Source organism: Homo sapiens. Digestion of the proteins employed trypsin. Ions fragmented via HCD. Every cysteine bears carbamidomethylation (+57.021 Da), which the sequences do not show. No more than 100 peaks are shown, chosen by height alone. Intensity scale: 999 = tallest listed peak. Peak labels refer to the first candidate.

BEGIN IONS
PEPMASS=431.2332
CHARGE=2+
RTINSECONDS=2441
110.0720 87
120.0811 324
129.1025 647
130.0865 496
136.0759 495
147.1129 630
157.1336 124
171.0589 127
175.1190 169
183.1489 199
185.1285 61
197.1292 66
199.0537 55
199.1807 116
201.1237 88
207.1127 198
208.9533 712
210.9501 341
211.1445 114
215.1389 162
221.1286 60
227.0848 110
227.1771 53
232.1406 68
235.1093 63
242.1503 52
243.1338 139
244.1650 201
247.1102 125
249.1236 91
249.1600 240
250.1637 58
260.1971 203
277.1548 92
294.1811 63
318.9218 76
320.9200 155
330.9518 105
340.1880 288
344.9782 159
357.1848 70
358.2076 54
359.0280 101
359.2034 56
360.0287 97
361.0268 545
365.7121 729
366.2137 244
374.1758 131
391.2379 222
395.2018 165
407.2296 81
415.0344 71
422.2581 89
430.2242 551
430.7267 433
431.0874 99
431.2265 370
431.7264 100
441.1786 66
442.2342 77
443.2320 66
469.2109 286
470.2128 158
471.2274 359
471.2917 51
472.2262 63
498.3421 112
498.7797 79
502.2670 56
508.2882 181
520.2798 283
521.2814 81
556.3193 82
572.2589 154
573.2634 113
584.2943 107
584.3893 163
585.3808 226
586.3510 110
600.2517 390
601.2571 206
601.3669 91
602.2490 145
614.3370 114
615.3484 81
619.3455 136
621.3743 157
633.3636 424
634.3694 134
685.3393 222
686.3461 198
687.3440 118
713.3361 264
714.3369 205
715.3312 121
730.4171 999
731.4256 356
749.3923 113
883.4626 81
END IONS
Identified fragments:
ion	m/z
y1	147.1129
y2	260.1971
y3	391.2379
y4	520.2798
y5	633.3636
y6	730.4171
y6(2+)	365.7121
b4	471.2274
y1-H2O	129.1025
y1-NH3	130.0865
y4-H2O	502.2670
y5-H2O	615.3484
a4	443.2320
int. PLE	340.1880
int. LEM	374.1758
y6(2+)+i	366.2137
b4+i	472.2262
y4+i	521.2814
y5+i	634.3694
y6+i	731.4256
Candidate: MPLEMLK [0.99]
PTMs: none; Formula: C38H68N8O10S2; Monoisotopic mass: 860.4500 Da; Share of listed intensity explained: 34%; Bonds covered: 6 of 6; Organism: Homo sapiens; Measured neutral mass: 860.452 Da